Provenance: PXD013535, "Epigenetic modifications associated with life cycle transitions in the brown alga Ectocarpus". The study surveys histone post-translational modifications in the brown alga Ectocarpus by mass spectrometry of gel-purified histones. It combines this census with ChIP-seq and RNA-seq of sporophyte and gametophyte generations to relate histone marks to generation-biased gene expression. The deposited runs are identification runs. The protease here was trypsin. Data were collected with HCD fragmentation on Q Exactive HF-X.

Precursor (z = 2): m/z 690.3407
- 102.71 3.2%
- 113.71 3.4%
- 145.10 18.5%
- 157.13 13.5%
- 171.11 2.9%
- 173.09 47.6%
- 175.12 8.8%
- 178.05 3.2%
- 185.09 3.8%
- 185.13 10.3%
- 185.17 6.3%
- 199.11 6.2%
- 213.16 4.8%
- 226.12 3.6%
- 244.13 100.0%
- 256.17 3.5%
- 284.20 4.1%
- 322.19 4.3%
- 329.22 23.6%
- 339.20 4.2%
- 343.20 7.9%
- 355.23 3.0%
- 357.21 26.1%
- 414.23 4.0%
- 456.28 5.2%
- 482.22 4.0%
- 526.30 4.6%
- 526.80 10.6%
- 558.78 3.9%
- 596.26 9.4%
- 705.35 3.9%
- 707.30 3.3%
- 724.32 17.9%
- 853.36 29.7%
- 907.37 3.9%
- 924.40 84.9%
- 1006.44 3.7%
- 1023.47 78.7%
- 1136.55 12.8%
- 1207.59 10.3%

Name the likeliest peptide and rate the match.
TAAIVAEQNC[Carbamidomethyl]FR [99%]

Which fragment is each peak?
145.10 -> a2 | 157.13 -> internal AI-CO | 171.11 -> internal VA | 173.09 -> b2 | 175.12 -> y1 | 185.13 -> internal AI | 185.17 -> internal IV-CO | 213.16 -> internal IV | 226.12 -> b3-H2O | 244.13 -> b3 | 256.17 -> internal AAI | 284.20 -> internal AIV | 322.19 -> y2 | 329.22 -> a4 | 339.20 -> b4-H2O | 355.23 -> internal AAIV | 357.21 -> b4 | 456.28 -> b5 | 482.22 -> y3 | 596.26 -> y4 | 724.32 -> y5 | 853.36 -> y6 | 907.37 -> y7-NH3 | 924.40 -> y7 | 1006.44 -> y8-NH3 | 1023.47 -> y8 | 1136.55 -> y9 | 1207.59 -> y10

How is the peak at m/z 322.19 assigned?
The signal at m/z 322.19 is annotated y2: the last 2 residues (FR), charge 1+.